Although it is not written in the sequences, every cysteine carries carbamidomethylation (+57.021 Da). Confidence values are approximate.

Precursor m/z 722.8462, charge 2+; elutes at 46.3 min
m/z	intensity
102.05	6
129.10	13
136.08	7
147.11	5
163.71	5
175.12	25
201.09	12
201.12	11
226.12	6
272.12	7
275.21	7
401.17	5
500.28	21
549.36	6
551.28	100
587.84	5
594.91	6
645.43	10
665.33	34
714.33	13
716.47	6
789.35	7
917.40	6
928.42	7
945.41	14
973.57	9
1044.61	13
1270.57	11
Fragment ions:
  175.12 y1 +R
  500.28 y4 +PVE
  789.35 y6 +CE
  551.28 y9(2+) +GVR
  665.33 y11(2+) +ID
  401.17 b4
  945.41 b8
  1270.57 b11 +PVE
  928.42 y7-NH3
  201.12 a2
  714.33 prec-NH3(2+)
  102.05 immonium E
Peptide call: DIDGVRCEPVER
Est. probability: 99%
Modifications: only the fixed ones; Theoretical neutral mass: 1443.6776 Da; Mass error: +0.2 ppm; Explained intensity: 68%; Bond coverage: 6 of 11; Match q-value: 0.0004; Taxon: Bacillus atrophaeus
Likely co-fragmented peptide: EAAEAEQAVASIKK (2+, m/z 722.89): y1 147.11, b2 201.09, b3 272.12, y2 275.21, y6 645.43, y7 716.47, y9 973.57, y10 1044.61

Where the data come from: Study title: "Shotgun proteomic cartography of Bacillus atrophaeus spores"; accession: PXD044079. Source species: Bacillus atrophaeus ATCC 9372. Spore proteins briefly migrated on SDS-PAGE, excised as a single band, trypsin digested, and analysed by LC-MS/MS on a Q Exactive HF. Recorded for this sample: strain: ATCC 9372; material: spores; extract: SDS-PAGE single band, trypsin digest. Proteolysis was carried out with trypsin. MS instrument: Q Exactive HF.